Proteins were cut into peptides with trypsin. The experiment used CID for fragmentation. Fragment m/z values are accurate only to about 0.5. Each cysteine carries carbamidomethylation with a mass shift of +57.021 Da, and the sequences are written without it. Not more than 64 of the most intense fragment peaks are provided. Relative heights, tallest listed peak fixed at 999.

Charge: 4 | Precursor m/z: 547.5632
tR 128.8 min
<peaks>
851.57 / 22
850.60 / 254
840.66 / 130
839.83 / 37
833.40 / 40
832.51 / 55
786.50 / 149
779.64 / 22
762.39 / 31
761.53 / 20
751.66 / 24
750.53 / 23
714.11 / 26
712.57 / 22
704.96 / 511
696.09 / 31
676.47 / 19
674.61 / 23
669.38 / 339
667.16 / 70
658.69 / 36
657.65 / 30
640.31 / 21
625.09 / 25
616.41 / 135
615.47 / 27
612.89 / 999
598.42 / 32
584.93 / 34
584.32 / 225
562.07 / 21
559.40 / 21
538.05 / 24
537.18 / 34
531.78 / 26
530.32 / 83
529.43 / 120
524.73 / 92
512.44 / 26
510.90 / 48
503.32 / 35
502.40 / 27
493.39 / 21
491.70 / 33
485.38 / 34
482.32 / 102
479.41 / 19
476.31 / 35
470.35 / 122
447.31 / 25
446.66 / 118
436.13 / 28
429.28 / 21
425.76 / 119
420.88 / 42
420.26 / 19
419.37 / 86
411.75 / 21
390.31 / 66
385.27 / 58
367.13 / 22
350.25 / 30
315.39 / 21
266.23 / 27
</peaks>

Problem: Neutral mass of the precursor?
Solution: 2186.224 Da, found by subtracting 1.00728 from the m/z and multiplying the difference by 4.

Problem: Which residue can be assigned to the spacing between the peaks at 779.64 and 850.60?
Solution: Subtraction gives 70.96, which matches the residue mass of alanine (A) (71.04).

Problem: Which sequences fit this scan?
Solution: TSISNIYAIGDIVPGLPLAHK(+8)
Conf.: 99%

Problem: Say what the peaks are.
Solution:
ion	m/z
y4	476.31
y8	840.66
y11(2+)	584.32
y12(2+)	612.89
y13(2+)	669.38
y14(2+)	704.96
y15(2+)	786.50
y15(3+)	524.73
b5	503.32
b6	616.41
b7	779.64
b8	850.60
b9(2+)	482.32
y9(2+) or y14(3+)	470.35
b8+i	851.57